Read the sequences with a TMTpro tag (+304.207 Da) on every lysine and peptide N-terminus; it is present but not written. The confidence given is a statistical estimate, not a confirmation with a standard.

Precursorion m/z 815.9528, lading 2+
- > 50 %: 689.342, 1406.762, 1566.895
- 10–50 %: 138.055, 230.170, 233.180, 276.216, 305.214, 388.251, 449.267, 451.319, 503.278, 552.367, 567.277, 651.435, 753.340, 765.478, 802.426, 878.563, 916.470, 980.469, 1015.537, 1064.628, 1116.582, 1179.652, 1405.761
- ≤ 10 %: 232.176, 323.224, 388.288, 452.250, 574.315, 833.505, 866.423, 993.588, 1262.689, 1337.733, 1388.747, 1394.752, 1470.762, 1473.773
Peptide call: M[+15.9949]DADINVTK
Reliability: 0.99
Modified residues: oxidation on M1 | Monoisotopic mass: 1629.8893 Da | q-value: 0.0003 | Species: Mus musculus | Residues whose order the peaks leave open: none
Peak assignments: 451.319 = y1, 552.367 = y2, 651.435 = y3, 765.478 = y4, 878.563 = y5, 993.588 = y6, 1064.628 = y7, 1179.652 = y8, 452.250 = b1, 567.277 = b2, 753.340 = b4, 866.423 = b5, 980.469 = b6, 503.278 = b2-CH4SO, 574.315 = b3-CH4SO, 689.342 = b4-CH4SO, 802.426 = b5-CH4SO, 916.470 = b6-CH4SO, 1015.537 = b7-CH4SO, 1116.582 = b8-CH4SO, 305.214 = whole tag

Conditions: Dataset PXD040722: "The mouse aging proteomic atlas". The sample was sourced from Mus musculus. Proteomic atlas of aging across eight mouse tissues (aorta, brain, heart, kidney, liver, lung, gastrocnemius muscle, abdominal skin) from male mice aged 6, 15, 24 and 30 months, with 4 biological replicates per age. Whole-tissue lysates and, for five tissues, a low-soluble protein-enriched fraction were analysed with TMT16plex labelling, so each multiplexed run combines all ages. The sample: strain: C57BL/6J; genotype: wild type; mixed in run: ages 6, 15, 24 and 30 months. Digest: trypsin. These spectra were measured on Orbitrap Fusion Lumos.